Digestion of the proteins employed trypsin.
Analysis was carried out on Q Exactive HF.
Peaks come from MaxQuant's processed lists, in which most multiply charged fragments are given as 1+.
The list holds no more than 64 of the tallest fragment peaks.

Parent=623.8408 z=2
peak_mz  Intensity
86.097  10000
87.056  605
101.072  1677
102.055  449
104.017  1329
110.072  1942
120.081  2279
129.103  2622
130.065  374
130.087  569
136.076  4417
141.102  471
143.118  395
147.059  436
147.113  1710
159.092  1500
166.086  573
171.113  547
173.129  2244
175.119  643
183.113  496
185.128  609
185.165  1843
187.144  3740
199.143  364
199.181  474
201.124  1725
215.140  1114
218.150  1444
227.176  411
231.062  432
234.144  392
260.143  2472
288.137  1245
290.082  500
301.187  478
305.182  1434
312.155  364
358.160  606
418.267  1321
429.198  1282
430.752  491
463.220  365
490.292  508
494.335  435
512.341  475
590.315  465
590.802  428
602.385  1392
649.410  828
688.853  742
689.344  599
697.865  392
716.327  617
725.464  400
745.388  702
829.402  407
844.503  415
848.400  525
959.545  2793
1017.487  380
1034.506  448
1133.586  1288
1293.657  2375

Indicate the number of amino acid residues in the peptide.
The peptide has 11 residues.

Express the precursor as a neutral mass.
(m/z − 1.00728) × 2 = 1245.667 Da.

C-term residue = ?
K, lysine.

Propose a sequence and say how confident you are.
IC(pam)DEIAIIASK [probable]

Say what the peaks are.
  147.113 y1+ +K
  234.144 y2+ +S
  305.182 y3+ +A
  418.267 y4+ +I
  602.385 y6+ +AI
  844.503 y8+ +EI
  959.545 y9+ +D
  1133.586 y10+ +C(pam)
  288.137 b2+ +IC(pam)
  716.327 b6+
  829.402 b7+ +I
  129.103 y1-H2O+
  130.087 y1-NH3+
  260.143 a2+
  358.160 int DEI
  429.198 int DEIA
  86.097 imm L/I
  102.055 imm E

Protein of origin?
40S ribosomal protein S17 (SMACR_07374, A0A8S8ZJZ2), residues 34 to 44.

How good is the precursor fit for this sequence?
Against the calculated m/z of 623.8392, the error is +2.5 ppm.